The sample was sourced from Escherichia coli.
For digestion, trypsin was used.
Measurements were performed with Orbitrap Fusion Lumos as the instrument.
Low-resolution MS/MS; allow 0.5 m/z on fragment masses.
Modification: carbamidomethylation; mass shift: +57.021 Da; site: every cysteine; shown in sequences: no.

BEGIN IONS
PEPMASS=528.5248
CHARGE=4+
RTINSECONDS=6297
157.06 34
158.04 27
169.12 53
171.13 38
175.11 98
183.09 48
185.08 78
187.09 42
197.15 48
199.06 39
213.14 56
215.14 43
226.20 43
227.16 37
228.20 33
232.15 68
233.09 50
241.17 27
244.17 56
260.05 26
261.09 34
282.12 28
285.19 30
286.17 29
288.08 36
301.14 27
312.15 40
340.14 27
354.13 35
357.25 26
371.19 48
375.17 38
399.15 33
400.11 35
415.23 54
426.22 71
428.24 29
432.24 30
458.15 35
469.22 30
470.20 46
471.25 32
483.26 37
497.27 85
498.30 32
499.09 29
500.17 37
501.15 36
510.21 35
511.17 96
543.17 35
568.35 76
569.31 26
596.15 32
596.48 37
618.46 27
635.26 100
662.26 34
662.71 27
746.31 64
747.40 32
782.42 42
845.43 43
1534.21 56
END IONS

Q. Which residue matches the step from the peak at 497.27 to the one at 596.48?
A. They sit 99.21 apart, and that matches valine (V) (residue mass 99.07).

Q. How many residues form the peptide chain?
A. It contains 18 residues.

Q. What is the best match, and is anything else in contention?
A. RGVLAVMPDM(+15.99)DKFPYTVR
Assignment confidence: 90%
Other contenders: RGVLAVM(+15.99)PDMDKFPYTVR (prob. 10%)

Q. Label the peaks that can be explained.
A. y1-H2O or b3(2+) at 157.06 | y1 at 175.11 | a3 at 285.19 | y3-H2O at 357.25 | y3 at 375.17 | b4 at 426.22 | a5 at 469.22 | b9(2+) at 470.20 | b5 at 497.27 | b5 13C at 498.30 | b6 at 596.48 | y5 at 635.26 | y6 at 782.42

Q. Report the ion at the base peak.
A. The signal at m/z 635.26 corresponds to y5, namely the last 5 residues (PYTVR), charge 1+.